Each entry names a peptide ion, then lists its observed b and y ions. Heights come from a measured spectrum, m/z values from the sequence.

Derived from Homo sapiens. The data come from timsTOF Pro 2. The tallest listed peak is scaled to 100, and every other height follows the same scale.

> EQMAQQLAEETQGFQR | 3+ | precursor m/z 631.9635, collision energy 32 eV
<368.690, 67> (y6++)
<389.149, 87> (b3+)
<450.246, 51> (y3+)
<460.186, 47> (b4+)
<507.267, 65> (y4+)
<588.245, 100> (b5+)
<589.794, 79> (y10++)
<635.326, 91> (y5+)
<716.303, 49> (b6+)
<736.374, 67> (y6+)
<818.891, 73> (y14++)
<829.387, 85> (b7+)
<865.416, 89> (y7+)
<900.424, 64> (b8+)
<994.459, 72> (y8+)
<1029.467, 51> (b9+)
<1065.496, 51> (y9+)
<1178.580, 57> (y10+)

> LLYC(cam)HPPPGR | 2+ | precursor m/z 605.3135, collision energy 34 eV
<329.193, 40> (y3+)
<390.239, 41> (b3+)
<426.246, 37> (y4+)
<523.299, 100> (y5+)
<550.269, 67> (b4+)
<660.358, 58> (y6+)
<687.328, 59> (b5+)
<820.388, 69> (y7+)
<983.452, 6> (y8+)

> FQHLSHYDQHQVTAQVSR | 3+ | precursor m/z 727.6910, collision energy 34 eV
<413.193, 55> (b3+)
<489.278, 43> (y4+)
<513.278, 4> (y9++)
<514.733, 54> (b8++)
<526.277, 38> (b4+)
<560.315, 36> (y5+)
<577.307, 48> (y10++)
<613.309, 48> (b5+)
<647.292, 35> (b10++)
<661.363, 79> (y6+)
<711.321, 30> (b11++)
<716.352, 69> (y12++)
<760.431, 73> (y7+)
<760.855, 44> (b12++)
<828.398, 28> (y14++)
<884.940, 28> (y15++)
<888.490, 15> (y8+)
<953.469, 100> (y16++)
<1025.549, 8> (y9+)
<1028.458, 5> (b8+)
<1293.576, 44> (b10+)

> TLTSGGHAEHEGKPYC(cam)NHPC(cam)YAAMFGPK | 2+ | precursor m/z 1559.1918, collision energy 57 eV
<579.296, 64> (y5+)
<650.333, 61> (y6+)
<654.321, 100> (b7+)
<854.400, 44> (b9+)
<1141.517, 29> (y10+)
<1278.576, 47> (y11+)

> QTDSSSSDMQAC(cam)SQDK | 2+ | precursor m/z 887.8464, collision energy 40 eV
<477.230, 78> (y4+)
<637.261, 100> (y5+)
<693.269, 78> (b7+)
<708.298, 55> (y6+)
<836.357, 26> (y7+)
<967.397, 57> (y8+)
<1082.424, 35> (y9+)
<1430.552, 37> (y13+)

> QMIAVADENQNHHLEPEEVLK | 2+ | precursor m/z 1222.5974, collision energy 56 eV
<260.197, 40> (y2+)
<373.190, 6> (b3+)
<444.228, 72> (b4+)
<714.403, 28> (y6+)
<729.360, 100> (b7+)
<843.446, 22> (y7+)
<1093.589, 19> (y9+)
<1214.547, 88> (b11+)
<1230.648, 30> (y10+)
<1351.606, 12> (b12+)
<1472.749, 32> (y12+)

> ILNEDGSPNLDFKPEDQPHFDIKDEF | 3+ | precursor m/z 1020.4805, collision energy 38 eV
<295.129, 59> (y2+)
<341.218, 45> (b3+)
<470.261, 53> (b4+)
<538.251, 61> (y4+)
<574.275, 63> (y9++)
<585.288, 64> (b5+)
<638.304, 70> (y10++)
<642.309, 37> (b6+)
<651.335, 46> (y5+)
<729.341, 75> (b7+)
<766.362, 52> (y6+)
<770.886, 55> (b14++)
<808.865, 5> (y13++)
<826.394, 57> (b8+)
<872.912, 27> (y14++)
<892.921, 97> (b16++)
<913.430, 44> (y7+)
<940.437, 43> (b9+)
<946.447, 44> (y15++)
<1003.960, 32> (y16++)
<1005.476, 71> (b18++)
<1050.489, 37> (y8+)
<1053.521, 11> (b10+)
<1060.502, 15> (y17++)
<1147.540, 60> (b20++)
<1147.542, 59> (y9+)
<1166.050, 100> (y19++)
<1168.548, 39> (b11+)
<1238.077, 45> (y21++)
<1261.595, 39> (b22++)
<1295.590, 29> (y22++)
<1315.616, 53> (b12+)
<1325.643, 27> (b23++)
<1360.112, 65> (y23++)
<1417.133, 78> (y24++)
<1443.711, 11> (b13+)
<1473.675, 44> (y25++)